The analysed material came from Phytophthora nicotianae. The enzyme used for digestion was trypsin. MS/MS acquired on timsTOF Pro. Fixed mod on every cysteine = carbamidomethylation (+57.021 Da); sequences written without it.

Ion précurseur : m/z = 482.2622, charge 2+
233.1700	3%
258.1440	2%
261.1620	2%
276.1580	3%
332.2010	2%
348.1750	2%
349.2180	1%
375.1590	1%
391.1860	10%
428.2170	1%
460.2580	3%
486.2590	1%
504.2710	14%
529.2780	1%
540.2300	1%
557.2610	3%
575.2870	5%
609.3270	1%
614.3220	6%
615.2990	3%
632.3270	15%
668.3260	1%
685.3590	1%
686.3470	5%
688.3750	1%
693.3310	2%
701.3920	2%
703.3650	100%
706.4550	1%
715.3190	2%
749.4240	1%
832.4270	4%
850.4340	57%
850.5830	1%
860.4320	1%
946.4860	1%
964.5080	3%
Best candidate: LFAQLN(deam)EK (confidence 0.99)
Elemental formula: C44H70N10O14; Monoisotopic mass: 962.5073 Da; Mass error: +2.6 ppm; Matched intensity: 88%; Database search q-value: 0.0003
Peak assignments: [(703.3650, "y6"), (850.4340, "y7"), (632.3270, "y5"), (504.2710, "y4"), (391.1860, "y3"), (614.3220, "y5-H2O"), (686.3470, "y6-NH3"), (832.4270, "y7-H2O"), (615.2990, "y5-NH3"), (233.1700, "a2"), (276.1580, "y2"), (460.2580, "b4"), (261.1620, "b2"), (258.1440, "y2-H2O"), (332.2010, "b3"), (685.3590, "y6-H2O"), (428.2170, "AQLN(deam) internal"), (486.2590, "y4-H2O"), (688.3750, "b6")]